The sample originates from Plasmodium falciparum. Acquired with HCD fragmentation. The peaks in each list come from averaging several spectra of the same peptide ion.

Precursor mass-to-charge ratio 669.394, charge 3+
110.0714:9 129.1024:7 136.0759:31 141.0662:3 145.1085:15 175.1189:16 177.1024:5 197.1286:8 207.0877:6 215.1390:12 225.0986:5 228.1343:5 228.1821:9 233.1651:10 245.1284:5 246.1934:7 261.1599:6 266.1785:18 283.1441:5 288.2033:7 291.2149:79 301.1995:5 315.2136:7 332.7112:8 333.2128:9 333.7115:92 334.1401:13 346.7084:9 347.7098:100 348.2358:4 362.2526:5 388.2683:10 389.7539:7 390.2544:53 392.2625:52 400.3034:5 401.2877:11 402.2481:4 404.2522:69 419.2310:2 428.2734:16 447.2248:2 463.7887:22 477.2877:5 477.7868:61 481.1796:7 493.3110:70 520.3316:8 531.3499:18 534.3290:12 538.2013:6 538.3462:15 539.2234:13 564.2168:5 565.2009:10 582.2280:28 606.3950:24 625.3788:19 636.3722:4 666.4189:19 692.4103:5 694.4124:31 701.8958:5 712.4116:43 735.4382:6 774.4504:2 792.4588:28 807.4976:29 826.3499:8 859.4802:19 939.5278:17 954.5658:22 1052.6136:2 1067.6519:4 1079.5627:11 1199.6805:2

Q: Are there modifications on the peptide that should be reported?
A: Yes, the following: an iTRAQ 4-plex tag on the N-terminus, an iTRAQ 4-plex tag on K1 and an iTRAQ 4-plex tag on K13.

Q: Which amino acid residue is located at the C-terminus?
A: Residue: lysine (K).

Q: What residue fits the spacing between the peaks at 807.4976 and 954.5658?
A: Subtraction gives 147.0682, which matches the residue mass of phenylalanine (F) (147.0684).

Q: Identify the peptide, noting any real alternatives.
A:
1) [iTRAQ4plex]-K[iTRAQ4plex]NYIFIFGEITTK[iTRAQ4plex] (firm, 99%)

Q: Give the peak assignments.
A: 291.2149: y1, 392.2625: y2, 493.3110: y3, 606.3950: y4, 735.4382: y5, 792.4588: y6, 939.5278: y7, 1052.6136: y8, 1199.6805: y9, 531.3499: b2, 266.1785: b2^2+, 694.4124: b3, 347.7098: b3^2+, 807.4976: b4, 404.2522: b4^2+, 954.5658: b5, 477.7868: b5^2+, 1067.6519: b6, 534.3290: b6^2+, 636.3722: b8^2+, 774.4504: y6-H2O, 666.4189: a3, 197.1286: int IT-H2O, 215.1390: int IT, 233.1651: int IF-CO, 261.1599: int IF, 334.1401: int FGE, 447.2248: int IFGE, 136.0759: imm. Y, 145.1085: whole tag